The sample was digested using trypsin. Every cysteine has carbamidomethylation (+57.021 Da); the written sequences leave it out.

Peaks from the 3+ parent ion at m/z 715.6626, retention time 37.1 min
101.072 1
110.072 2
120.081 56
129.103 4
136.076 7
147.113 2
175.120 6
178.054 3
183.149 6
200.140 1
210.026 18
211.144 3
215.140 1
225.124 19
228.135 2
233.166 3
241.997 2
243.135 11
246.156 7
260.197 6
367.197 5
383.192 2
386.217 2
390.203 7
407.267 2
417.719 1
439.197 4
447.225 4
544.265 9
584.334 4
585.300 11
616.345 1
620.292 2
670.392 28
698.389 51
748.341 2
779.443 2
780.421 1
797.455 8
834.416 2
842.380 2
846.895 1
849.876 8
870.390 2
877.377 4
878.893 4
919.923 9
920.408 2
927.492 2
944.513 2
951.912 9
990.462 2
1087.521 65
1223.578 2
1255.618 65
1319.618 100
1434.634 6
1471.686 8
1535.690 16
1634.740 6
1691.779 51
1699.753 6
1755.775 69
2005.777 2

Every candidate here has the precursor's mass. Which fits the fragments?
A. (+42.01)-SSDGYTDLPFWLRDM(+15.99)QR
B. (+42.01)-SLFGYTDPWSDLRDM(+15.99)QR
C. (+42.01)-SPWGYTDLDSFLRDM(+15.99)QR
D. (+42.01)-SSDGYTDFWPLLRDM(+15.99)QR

Choose B, (+42.01)-SLFGYTDPWSDLRDM(+15.99)QR.

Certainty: near certain
Fragment matches: immonium Q at 101.072, immonium F at 120.081, immonium Y at 136.076, y1 at 175.120, a2 at 215.140, b2-H2O at 225.124, b2 at 243.135, y3-CH4SO at 386.217, b3 at 390.203, y6^2 at 417.719, b4 at 447.225, y6 at 834.416, y13^2 at 849.876, y15-CH4SO^2 at 919.923, y15^2 at 951.912, y10-CH4SO at 1255.618, y10 at 1319.618, y11 at 1434.634, y12-CH4SO at 1471.686, y12 at 1535.690, y14-CH4SO at 1691.779, y14 at 1755.775